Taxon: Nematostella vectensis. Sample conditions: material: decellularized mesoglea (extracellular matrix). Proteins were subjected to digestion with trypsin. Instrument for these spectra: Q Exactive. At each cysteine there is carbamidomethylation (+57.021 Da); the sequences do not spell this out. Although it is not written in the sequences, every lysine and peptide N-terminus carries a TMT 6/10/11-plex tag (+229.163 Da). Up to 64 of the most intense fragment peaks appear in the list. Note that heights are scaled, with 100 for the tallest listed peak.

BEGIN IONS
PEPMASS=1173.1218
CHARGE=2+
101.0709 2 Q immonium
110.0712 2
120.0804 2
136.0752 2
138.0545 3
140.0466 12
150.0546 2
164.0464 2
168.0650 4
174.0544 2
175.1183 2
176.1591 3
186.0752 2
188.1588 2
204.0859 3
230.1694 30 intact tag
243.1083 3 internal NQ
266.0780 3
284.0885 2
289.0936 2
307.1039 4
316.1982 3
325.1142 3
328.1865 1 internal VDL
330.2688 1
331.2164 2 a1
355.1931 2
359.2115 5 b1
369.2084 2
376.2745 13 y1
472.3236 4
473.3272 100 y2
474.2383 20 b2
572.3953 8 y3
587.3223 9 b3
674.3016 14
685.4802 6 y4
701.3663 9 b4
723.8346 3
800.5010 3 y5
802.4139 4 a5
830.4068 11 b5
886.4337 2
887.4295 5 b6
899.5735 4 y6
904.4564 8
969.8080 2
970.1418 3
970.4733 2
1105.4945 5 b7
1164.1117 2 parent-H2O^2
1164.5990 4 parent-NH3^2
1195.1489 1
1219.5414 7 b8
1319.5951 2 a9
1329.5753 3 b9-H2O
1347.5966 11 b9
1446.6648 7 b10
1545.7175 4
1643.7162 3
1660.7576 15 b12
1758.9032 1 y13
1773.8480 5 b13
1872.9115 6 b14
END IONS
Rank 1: EDINEGW[Dioxidation]NQVVDLVPK
Match confidence: 0.90
Share of listed intensity explained: 73%
Bonds covered: 15 of 15
From protein: Alpha-actinin (alpha-actinin, I2G9C5)
Residues: 295-310
Taxon: Nematostella vectensis
Neutral mass: 2344.229 Da
Order taken from the database: none